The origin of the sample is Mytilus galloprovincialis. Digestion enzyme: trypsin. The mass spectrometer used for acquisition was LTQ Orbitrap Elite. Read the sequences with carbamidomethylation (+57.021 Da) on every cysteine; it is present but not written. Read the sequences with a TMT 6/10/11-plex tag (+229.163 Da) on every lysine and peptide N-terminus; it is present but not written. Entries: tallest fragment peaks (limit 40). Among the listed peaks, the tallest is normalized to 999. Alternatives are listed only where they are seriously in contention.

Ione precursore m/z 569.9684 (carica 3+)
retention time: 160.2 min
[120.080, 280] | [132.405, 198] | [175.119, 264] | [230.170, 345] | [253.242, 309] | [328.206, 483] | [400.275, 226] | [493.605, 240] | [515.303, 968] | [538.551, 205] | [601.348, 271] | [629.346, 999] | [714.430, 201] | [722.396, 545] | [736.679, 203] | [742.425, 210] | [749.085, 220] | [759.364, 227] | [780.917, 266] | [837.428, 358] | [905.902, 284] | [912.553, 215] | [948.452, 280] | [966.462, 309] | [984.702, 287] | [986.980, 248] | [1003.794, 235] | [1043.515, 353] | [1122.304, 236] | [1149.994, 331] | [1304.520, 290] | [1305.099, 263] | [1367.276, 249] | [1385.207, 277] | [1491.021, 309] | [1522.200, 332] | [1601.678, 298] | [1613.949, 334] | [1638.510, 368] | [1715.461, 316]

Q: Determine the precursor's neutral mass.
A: The m/z less the proton mass (1.00728), all multiplied by 3, is 1706.883 Da.

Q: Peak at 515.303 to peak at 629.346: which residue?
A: The match is asparagine (N): gap 114.043, residue mass 114.043.

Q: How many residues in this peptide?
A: The peptide has 13 residues.

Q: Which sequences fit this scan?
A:
1. GLDNIEDGMFVLR | secure

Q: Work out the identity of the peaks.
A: [(629.346, "b4"), (515.303, "b3"), (722.396, "y6"), (837.428, "y7"), (1043.515, "b8"), (230.170, "cleaved tag"), (966.462, "y8"), (120.080, "immonium F"), (948.452, "y8-H2O"), (601.348, "a4"), (175.119, "y1"), (400.275, "b2"), (742.425, "b5"), (714.430, "a5")]

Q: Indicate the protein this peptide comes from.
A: Leucine-rich PPR motif-containing protein, mitochondrial (MGAL_10B060224, A0A8B6CJW3), residues 107 to 119.